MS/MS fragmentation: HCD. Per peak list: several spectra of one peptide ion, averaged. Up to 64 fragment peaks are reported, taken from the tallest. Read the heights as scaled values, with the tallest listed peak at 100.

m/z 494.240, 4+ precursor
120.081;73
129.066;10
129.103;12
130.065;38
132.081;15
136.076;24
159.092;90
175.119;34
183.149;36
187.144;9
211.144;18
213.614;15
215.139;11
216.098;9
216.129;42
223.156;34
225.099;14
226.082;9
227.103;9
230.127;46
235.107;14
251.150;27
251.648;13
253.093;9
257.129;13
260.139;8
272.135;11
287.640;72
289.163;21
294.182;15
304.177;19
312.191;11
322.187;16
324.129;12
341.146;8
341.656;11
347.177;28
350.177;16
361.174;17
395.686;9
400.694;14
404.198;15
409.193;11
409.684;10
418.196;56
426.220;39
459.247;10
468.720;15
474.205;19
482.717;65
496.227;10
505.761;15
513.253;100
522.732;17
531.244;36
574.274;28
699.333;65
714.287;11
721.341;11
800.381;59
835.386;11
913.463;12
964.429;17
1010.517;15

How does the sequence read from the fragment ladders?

Precursor m/z 494.240, charge 4+, neutral mass 1972.931 Da.

Series: y; read from: C-terminus; start: water plus a proton (19.018):
y1 175.119: +156.101 = R
y2 289.163: +114.044 = N
y3 426.220: +137.057 = H
y4 513.253: +87.033 = S
y5 699.333: +186.080 = W
y6 800.381: +101.048 = T
y7 913.463: +113.082 = L/I
y8 1010.517: +97.054 = P
Step from the final y ion to the whole peptide (MH+): 963.42 = unidentified residues

The b-ion series, read from the N-terminus, with a start of 1.007 (one proton):
b2 251.150: +250.143 = a gap (could be H + L/I, in either order)
b3 322.187: +71.037 = A
b4 459.247: +137.060 = H
b5 574.274: +115.027 = D
b6 721.341: +147.067 = F
b7 835.386: +114.045 = N
b8 964.429: +129.043 = E

Partial sequence: [250.143]AHDFNEPLTWSHNR. Any L could be I.

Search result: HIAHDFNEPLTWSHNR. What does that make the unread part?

The gap of 250.143 is HI, calculated 250.143.
The peptide's calculated mass is 1972.929 Da.

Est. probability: 0.99
Matched peaks:
* 175.12 = y1 +R
* 289.16 = y2 +N
* 426.22 = y3 +H
* 213.61 = y3++
* 513.25 = y4 +S
* 257.13 = y4++
* 699.33 = y5 +W
* 800.38 = y6 +T
* 400.69 = y6++
* 913.46 = y7 +L
* 1010.52 = y8 +P
* 505.76 = y8++
* 251.15 = b2 +HI
* 322.19 = b3 +A
* 459.25 = b4 +H
* 230.13 = b4++
* 574.27 = b5 +D
* 287.64 = b5++
* 721.34 = b6 +F
* 361.17 = b6++
* 835.39 = b7 +N
* 418.20 = b7++
* 964.43 = b8 +E
* 482.72 = b8++
* 531.24 = b9++ +P
* 272.14 = y2-NH3
* 409.19 = y3-NH3
* 496.23 = y4-NH3
* 341.66 = y5-NH3++
* 304.18 = b3-H2O
* 409.68 = b7-NH3++
* 474.21 = b8-NH3++
* 522.73 = b9-NH3++
* 223.16 = a2
* 183.15 = int. PL-CO
* 187.14 = int. LT-CO
* 211.14 = int. PL
* 215.14 = int. LT
* 225.10 = int. SH
* 227.10 = int. EP
* 253.09 = int. HD
* 294.18 = int. PLT-H2O
* 312.19 = int. PLT
* 324.13 = int. AHD
* 341.15 = int. NEP
* 120.08 = imm. F
* 159.09 = imm. W